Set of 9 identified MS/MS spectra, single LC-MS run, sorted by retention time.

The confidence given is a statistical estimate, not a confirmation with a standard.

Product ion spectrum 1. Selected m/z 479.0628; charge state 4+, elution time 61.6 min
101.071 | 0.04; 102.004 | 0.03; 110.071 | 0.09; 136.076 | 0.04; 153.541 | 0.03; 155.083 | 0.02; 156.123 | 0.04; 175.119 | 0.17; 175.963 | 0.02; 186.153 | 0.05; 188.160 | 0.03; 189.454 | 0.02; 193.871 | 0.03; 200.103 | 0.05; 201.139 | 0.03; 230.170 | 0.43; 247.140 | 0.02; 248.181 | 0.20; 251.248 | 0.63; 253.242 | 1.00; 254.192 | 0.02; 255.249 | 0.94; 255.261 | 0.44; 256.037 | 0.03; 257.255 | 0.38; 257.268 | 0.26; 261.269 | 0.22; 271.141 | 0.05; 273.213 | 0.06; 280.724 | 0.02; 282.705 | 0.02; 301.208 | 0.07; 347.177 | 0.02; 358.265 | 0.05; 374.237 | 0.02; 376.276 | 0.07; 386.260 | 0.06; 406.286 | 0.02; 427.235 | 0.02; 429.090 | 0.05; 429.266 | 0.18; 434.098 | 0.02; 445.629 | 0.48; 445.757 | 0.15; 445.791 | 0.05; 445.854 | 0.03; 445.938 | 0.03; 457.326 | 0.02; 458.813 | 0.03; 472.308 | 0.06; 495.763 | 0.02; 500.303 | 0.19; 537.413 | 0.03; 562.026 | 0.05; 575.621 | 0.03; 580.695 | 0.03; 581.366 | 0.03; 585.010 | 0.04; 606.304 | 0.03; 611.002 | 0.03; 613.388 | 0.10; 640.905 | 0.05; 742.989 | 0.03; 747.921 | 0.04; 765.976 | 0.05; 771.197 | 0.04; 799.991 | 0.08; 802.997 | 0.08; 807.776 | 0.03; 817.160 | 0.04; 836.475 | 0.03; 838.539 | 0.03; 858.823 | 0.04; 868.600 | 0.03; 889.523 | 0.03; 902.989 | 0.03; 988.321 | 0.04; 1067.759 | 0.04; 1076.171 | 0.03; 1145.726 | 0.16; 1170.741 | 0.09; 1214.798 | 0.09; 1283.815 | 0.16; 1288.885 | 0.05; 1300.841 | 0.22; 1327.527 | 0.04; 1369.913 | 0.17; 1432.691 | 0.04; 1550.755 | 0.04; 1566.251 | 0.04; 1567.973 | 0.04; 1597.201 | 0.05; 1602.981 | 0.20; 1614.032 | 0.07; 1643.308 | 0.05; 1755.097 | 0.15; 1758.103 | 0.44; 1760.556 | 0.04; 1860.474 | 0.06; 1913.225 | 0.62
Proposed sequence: (tmt)-AQALPK(tmt)VNTK(tmt)R
Reliability: good
Also possible: none found
Bonds covered: 7 of 10
Neutral mass: 1912.222 Da
Identified fragments: 101.071 is imm(Q), 175.119 is y1, 230.170 is whole tag, 273.213 is a1, 301.208 is b1, 374.237 is y4++, 429.266 is b2, 472.308 is a3, 500.303 is b3, 613.388 is b4, 640.905 is b8++, 742.989 is y9++, 1283.815 is y7-NH3, 1300.841 is y7, 1913.225 is precursor

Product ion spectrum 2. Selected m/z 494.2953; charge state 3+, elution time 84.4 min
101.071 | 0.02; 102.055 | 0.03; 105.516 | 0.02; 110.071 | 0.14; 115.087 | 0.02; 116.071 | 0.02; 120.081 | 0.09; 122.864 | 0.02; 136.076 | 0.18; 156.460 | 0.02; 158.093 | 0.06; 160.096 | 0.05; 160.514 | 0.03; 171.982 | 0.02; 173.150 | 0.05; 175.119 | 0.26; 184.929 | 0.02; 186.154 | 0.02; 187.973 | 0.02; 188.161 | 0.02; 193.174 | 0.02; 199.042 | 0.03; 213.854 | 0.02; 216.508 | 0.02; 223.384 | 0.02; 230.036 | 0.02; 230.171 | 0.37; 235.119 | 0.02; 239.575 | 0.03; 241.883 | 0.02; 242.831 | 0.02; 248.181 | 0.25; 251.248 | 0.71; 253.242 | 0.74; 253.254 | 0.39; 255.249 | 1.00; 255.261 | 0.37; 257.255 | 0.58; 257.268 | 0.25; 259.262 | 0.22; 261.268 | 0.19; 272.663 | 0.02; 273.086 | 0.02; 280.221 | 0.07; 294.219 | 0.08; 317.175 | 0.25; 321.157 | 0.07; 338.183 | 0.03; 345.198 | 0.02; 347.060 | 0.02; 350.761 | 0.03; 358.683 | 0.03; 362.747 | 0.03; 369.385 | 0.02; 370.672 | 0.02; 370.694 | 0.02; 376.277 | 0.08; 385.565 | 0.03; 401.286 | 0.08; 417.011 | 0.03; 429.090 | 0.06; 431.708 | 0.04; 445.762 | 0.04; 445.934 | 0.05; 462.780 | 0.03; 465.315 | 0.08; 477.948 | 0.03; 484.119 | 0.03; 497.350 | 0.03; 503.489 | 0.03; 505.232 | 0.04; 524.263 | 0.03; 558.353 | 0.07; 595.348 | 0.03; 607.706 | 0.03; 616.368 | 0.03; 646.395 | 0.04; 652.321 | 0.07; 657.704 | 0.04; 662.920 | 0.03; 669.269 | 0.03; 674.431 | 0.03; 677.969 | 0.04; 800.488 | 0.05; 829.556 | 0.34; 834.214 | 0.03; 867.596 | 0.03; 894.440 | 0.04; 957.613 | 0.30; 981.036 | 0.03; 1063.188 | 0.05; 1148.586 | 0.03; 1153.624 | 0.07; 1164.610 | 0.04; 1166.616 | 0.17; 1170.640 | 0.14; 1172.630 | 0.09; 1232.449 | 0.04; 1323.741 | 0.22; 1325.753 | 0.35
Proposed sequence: (tmt)-K(tmt)LEQWYR
Reliability: good
Also possible: none found
Bonds covered: 6 of 6
Protein match: Glucose-6-phosphate isomerase (A0A3Q2G2P3)
Neutral mass: 1479.864 Da
Identified fragments: 101.071 is imm(Q), 102.055 is imm(E), 136.076 is imm(Y), 158.093 is y1-NH3, 175.119 is y1, 230.171 is whole tag, 294.219 is b1++, 321.157 is y2-NH3, 338.183 is y2, 350.761 is b2++, 524.263 is y3, 652.321 is y4, 829.556 is b3, 894.440 is y6, 957.613 is b4

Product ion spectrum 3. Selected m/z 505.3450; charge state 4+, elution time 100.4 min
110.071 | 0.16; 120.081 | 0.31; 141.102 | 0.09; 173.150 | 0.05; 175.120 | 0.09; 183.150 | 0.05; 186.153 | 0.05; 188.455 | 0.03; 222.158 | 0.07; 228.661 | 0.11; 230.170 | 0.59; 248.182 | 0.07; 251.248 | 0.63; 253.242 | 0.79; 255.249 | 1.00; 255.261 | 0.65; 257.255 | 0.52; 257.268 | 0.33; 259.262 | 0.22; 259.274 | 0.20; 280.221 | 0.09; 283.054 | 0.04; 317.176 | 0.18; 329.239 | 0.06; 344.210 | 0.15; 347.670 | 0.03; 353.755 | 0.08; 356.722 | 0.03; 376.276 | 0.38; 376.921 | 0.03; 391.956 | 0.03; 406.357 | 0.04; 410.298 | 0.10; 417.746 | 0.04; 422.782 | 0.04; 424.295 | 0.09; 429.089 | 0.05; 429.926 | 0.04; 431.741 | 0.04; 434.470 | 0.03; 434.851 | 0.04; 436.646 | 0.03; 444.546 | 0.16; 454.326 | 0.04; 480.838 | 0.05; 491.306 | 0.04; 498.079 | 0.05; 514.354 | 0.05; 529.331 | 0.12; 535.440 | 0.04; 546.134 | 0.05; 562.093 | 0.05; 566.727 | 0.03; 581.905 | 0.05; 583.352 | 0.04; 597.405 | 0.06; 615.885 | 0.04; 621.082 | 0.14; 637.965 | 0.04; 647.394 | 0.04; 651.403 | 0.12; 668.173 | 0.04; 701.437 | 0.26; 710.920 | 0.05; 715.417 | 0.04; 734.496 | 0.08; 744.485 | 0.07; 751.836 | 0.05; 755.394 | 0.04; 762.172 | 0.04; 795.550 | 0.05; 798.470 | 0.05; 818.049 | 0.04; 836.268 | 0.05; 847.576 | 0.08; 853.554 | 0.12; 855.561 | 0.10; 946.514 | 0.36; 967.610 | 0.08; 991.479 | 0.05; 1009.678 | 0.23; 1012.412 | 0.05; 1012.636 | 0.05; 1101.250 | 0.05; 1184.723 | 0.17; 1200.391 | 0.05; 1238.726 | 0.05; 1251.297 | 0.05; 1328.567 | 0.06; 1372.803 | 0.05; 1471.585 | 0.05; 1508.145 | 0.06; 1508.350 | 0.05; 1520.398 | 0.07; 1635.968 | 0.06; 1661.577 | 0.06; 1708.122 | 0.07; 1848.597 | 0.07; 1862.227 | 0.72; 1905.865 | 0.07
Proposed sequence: (tmt)-K(tmt)FIIK(tmt)PIDK(tmt)
Reliability: good
Also possible: none found
Bonds covered: 6 of 8
Protein match: Ezrin b (A0A3Q2DNY9)
Neutral mass: 2017.351 Da
Identified fragments: 120.081 is imm(F), 230.170 is whole tag, 376.276 is y1, 424.295 is b3++, 480.838 is b4++, 491.306 is y2, 701.437 is y4, 734.496 is b2, 847.576 is b3, 1009.678 is precursor++

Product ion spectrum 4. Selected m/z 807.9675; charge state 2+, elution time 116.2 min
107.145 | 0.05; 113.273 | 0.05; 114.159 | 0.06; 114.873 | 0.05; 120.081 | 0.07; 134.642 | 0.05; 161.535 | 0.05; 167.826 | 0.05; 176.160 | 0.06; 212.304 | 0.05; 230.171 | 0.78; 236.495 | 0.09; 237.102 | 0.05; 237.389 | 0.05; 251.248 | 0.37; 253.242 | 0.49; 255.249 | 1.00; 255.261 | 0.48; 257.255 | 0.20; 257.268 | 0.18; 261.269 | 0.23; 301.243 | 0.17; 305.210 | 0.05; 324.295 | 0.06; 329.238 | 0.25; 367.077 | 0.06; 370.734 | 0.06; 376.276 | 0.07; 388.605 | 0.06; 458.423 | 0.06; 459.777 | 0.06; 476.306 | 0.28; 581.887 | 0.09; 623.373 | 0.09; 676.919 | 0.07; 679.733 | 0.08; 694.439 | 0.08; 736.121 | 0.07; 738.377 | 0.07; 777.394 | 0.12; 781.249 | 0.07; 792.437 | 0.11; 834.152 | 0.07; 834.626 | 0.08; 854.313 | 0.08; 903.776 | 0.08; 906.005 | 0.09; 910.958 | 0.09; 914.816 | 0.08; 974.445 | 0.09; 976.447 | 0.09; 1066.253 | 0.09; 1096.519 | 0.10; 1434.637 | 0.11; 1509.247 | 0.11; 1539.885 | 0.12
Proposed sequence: (tmt)-VFFVTNNSTK(tmt)
Reliability: good
Also possible: none found
Bonds covered: 5 of 9
Protein match: Glycerol-3-phosphate phosphatase (A0A3Q2DFU8)
Neutral mass: 1613.920 Da
Identified fragments: 120.081 is imm(F), 230.171 is whole tag, 301.243 is a1, 329.238 is b1, 376.276 is y1, 476.306 is b2, 623.373 is b3, 792.437 is y5

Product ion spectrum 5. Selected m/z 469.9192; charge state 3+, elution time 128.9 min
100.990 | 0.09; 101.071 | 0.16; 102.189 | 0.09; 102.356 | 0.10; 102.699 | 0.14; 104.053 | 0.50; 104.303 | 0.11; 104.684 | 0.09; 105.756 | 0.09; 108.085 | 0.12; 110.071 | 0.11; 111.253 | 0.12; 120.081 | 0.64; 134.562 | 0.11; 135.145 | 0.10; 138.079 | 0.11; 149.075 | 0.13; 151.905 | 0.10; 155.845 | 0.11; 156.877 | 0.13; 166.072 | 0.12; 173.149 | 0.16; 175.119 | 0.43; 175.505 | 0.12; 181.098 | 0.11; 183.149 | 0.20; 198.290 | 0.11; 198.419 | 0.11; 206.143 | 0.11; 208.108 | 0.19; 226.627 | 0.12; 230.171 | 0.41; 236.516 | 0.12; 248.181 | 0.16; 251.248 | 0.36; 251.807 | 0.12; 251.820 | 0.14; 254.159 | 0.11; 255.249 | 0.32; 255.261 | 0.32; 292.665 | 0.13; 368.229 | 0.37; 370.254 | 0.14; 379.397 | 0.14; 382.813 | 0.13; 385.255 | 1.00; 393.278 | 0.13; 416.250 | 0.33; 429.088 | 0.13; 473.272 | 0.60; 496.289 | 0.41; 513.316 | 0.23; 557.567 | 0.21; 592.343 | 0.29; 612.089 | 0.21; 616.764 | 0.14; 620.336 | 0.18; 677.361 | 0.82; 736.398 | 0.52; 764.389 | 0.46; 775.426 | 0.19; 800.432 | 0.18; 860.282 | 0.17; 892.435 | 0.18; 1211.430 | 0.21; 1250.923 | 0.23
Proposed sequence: (tmt)-WGFGSMQPIR
Reliability: firm
Also possible: none found
Bonds covered: 8 of 9
Protein match: Cytochrome P450 family 8 subfamily B member 1, tandem duplicate 2 (A0A3Q2ECB1)
Neutral mass: 1406.736 Da
Identified fragments: 101.071 is imm(Q), 104.053 is imm(M), 120.081 is imm(F), 175.119 is y1, 230.171 is whole tag, 368.229 is y3-NH3, 385.255 is y3, 416.250 is b1, 473.272 is b2, 496.289 is y4-NH3, 513.316 is y4, 592.343 is a3, 620.336 is b3, 677.361 is b4, 736.398 is a5, 764.389 is b5

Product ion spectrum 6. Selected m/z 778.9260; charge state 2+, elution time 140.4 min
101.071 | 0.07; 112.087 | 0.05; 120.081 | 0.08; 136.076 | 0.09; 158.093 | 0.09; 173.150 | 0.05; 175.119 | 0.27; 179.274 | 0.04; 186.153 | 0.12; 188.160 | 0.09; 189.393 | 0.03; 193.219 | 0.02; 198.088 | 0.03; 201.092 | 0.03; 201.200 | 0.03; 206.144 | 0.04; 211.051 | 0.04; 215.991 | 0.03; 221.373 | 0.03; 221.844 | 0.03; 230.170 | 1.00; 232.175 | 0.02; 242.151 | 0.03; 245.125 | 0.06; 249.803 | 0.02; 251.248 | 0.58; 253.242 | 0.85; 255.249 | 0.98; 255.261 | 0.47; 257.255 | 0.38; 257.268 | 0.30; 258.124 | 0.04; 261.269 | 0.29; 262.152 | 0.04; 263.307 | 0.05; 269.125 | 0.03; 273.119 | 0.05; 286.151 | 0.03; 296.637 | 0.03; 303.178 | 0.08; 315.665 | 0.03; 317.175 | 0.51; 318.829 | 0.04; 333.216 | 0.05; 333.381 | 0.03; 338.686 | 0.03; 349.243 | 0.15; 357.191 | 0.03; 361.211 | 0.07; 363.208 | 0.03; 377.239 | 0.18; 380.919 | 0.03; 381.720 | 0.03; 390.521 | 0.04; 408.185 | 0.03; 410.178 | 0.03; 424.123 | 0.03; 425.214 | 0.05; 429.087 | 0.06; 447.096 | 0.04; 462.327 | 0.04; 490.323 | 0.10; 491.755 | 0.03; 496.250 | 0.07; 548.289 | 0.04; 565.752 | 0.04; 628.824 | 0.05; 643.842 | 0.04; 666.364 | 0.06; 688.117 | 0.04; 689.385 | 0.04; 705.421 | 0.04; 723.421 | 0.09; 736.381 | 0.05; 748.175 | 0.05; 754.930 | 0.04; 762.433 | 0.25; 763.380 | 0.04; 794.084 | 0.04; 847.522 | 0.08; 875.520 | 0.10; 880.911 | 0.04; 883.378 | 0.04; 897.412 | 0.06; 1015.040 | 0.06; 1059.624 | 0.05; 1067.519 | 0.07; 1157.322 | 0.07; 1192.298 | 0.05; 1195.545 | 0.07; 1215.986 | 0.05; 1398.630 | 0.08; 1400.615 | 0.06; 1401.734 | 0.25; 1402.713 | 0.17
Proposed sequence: (tmt)-FIQSGLWAYSR
Reliability: firm
Also possible: none found
Bonds covered: 9 of 10
Protein match: Si:ch211-210c8.6 (A0A3Q2DYS3)
Neutral mass: 1555.837 Da
Identified fragments: 101.071 is imm(Q), 112.087 is imm(R-NH3), 120.081 is imm(F), 136.076 is imm(Y), 158.093 is y1-NH3, 175.119 is y1, 230.170 is whole tag, 245.125 is y2-NH3, 262.152 is y2, 349.243 is a1, 377.239 is b1, 408.185 is y3-NH3, 425.214 is y3, 462.327 is a2, 490.323 is b2, 496.250 is y4, 705.421 is b4, 762.433 is b5, 847.522 is a6, 875.520 is b6, 1067.519 is y9

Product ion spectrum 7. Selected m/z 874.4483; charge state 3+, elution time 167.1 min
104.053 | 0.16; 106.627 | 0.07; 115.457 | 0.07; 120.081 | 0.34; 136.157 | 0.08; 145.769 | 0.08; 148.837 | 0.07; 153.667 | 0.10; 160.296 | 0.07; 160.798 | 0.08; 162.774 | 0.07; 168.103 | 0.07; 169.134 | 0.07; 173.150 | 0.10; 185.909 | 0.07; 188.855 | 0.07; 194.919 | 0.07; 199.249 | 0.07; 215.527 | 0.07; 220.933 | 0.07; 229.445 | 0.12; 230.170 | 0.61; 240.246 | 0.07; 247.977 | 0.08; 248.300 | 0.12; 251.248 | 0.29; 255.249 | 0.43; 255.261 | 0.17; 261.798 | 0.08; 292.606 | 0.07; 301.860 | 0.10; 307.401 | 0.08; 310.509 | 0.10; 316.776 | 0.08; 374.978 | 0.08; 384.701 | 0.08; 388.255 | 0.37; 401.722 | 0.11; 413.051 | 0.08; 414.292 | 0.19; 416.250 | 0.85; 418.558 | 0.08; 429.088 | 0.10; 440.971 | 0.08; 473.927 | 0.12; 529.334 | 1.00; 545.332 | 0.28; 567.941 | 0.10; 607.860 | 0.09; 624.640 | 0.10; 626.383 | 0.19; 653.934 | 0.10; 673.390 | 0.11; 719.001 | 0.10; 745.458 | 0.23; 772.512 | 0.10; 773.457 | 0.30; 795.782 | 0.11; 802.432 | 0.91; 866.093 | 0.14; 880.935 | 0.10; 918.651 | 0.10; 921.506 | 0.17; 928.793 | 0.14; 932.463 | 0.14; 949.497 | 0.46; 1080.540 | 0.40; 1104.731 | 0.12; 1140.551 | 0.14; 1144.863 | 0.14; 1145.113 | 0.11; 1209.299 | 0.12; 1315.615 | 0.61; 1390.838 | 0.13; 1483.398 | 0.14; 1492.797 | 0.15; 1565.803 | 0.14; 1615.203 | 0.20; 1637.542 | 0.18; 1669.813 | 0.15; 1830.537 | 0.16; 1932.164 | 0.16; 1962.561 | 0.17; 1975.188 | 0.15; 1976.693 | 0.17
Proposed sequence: (tmt)-LAMQEFMILPVGASNFHEAMR
Reliability: good
Also possible: none found
Bonds covered: 7 of 20
Neutral mass: 2620.323 Da
Identified fragments: 104.053 is imm(M), 120.081 is imm(F), 230.170 is whole tag, 414.292 is b2, 545.332 is b3, 673.390 is b4, 802.432 is b5, 921.506 is a6, 932.463 is b6-NH3, 949.497 is b6, 1080.540 is b7, 1315.615 is y12

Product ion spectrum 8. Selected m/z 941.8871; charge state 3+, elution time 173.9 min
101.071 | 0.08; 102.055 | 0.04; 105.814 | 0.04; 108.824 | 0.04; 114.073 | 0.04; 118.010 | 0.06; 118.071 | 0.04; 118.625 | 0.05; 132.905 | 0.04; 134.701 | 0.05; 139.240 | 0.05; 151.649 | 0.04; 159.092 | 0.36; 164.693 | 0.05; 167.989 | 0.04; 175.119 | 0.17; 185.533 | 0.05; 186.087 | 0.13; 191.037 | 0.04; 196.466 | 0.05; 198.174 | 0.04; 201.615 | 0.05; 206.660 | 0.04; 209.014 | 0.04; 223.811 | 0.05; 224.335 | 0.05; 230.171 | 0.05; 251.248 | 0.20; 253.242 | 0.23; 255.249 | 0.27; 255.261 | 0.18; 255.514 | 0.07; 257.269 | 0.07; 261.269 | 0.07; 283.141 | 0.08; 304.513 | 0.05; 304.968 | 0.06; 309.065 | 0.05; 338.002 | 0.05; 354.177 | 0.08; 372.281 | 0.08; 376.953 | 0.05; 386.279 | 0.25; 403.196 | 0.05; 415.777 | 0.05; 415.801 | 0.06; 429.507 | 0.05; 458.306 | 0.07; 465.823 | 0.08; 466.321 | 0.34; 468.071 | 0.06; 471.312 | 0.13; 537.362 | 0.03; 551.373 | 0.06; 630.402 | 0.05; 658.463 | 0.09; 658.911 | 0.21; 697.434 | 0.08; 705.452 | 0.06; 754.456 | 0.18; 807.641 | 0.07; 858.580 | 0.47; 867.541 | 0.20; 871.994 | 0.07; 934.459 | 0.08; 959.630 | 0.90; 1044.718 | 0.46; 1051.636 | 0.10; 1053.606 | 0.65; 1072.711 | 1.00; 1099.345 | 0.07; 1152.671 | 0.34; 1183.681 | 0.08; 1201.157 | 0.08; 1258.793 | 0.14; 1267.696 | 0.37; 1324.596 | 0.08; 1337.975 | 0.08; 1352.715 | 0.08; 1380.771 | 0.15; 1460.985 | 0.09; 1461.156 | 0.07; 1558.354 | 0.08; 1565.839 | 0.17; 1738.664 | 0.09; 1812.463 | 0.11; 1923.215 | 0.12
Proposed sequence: (tmt)-K(tmt)AISTLWGQIDVGEIGPQALIR
Reliability: firm
Also possible: none found
Bonds covered: 14 of 21
Protein match: Hemoglobin subunit epsilon 1 (A0A3Q2GKV3)
Neutral mass: 2822.639 Da
Identified fragments: 101.071 is imm(Q), 102.055 is imm(E), 159.092 is imm(W), 175.119 is y1, 186.087 is GQ internal, 230.171 is whole tag, 283.141 is GPQ internal, 354.177 is GPQA internal, 386.279 is b3++, 471.312 is b5-H2O++, 658.463 is b2, 697.434 is y6, 754.456 is y7, 858.580 is b4, 867.541 is y8, 959.630 is b5, 1044.718 is a6, 1053.606 is y10, 1072.711 is b6, 1152.671 is y11, 1258.793 is b7, 1267.696 is y12, 1380.771 is y13

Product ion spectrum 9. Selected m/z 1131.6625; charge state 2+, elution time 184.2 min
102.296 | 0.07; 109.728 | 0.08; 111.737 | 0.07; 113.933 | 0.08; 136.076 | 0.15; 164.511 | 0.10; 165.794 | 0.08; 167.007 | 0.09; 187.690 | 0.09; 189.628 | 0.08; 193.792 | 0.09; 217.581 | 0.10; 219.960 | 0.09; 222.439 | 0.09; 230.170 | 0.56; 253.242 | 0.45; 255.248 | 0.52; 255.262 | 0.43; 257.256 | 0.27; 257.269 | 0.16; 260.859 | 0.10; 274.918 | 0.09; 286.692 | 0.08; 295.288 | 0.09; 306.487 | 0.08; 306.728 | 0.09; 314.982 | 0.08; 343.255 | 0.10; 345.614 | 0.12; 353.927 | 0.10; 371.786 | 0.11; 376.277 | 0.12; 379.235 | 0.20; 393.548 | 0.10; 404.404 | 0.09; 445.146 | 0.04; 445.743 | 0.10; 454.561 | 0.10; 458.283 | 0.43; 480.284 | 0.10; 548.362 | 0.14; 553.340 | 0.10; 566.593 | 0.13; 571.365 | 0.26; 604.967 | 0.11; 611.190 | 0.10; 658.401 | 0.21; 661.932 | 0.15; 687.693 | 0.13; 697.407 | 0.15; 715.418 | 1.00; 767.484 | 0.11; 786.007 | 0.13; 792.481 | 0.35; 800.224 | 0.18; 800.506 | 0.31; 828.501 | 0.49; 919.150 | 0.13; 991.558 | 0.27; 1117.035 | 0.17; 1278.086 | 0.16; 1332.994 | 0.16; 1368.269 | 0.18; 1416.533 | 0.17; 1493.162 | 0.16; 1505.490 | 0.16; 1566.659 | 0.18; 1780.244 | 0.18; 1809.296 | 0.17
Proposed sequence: (tmt)-LDLSGIYPPIATPFTAK(tmt)
Reliability: firm
Also possible: none found
Bonds covered: 10 of 16
Protein match: 4-hydroxy-2-oxoglutarate aldolase, mitochondrial (A0A3Q2CAN0)
Neutral mass: 2261.310 Da
Identified fragments: 136.076 is imm(Y), 230.170 is whole tag, 343.255 is b1, 376.277 is y1, 379.235 is PPIA internal, 458.283 is b2, 480.284 is PPIAT internal, 548.362 is y3, 571.365 is b3, 658.401 is b4, 697.407 is b5-H2O, 715.418 is b5, 792.481 is y5, 800.506 is a6, 828.501 is b6, 991.558 is b7

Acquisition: Sampled organism(s): Cyprinodon variegatus. Recorded for this sample: run type: fraction series; material: liver; sex: male; TMT mix: 5 ethinyl estradiol 100 ng/L pools and 5 solvent control (DMSO) pools; time: 7 days exposure. Peptides were generated by digestion with trypsin. The peptides were measured on LTQ Orbitrap Elite.